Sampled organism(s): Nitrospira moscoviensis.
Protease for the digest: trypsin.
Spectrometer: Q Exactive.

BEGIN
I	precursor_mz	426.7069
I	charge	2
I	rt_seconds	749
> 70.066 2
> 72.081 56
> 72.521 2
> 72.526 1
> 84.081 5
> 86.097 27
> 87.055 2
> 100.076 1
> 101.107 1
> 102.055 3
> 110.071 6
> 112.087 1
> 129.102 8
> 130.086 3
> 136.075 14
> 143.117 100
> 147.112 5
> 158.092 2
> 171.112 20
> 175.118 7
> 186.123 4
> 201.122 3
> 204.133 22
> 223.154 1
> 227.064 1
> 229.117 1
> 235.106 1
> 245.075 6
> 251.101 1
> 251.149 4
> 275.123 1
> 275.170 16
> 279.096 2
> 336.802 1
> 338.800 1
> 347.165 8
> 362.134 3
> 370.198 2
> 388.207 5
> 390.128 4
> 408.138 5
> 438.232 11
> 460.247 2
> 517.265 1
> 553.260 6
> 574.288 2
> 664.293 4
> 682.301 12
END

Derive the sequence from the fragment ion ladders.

At charge 2+, a precursor m/z of 426.7069 gives a neutral mass of 851.399 Da.

Reading the y ions from the C-terminus, with water plus a proton (19.018) as the start:
y1 147.112: +128.094 = K
y2 204.133: +57.021 = G
y3 275.170: +71.037 = A
y4 438.232: +163.062 = Y
y5 553.260: +115.028 = D
y6 682.301: +129.041 = E
Delta mass, final y ion to intact peptide (MH+): 170.11 = a gap (could be A + V, or G + L/I, in either order)

Together the steps give {170.11}EDYAGK, with each open stretch written as its mass.

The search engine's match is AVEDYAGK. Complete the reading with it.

AV accounts for the 170.11 gap (calc. 170.106).
The peptide's calculated mass is 851.402 Da.

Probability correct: 99%
Assigned peaks: [(147.112, "y1"), (204.133, "y2"), (275.170, "y3"), (438.232, "y4"), (553.260, "y5"), (682.301, "y6"), (171.112, "b2"), (129.102, "y1-H2O"), (130.086, "y1-NH3"), (186.123, "y2-H2O"), (664.293, "y6-H2O"), (143.117, "a2"), (201.122, "internal-VE-CO"), (227.064, "internal-ED-H2O"), (229.117, "internal-VE"), (235.106, "internal-YA"), (245.075, "internal-ED"), (251.101, "internal-DY-CO"), (279.096, "internal-DY"), (390.128, "internal-EDY-H2O"), (408.138, "internal-EDY"), (72.081, "Imm-V"), (84.081, "Imm-K-NH3"), (101.107, "Imm-K"), (102.055, "Imm-E"), (136.075, "Imm-Y")]
Likely also present: LHHISNGGLGDR/3 at m/z 425.89, with y1 175.118, b2 251.149, y3 347.165, b3 388.207, y4 460.247, y6 574.288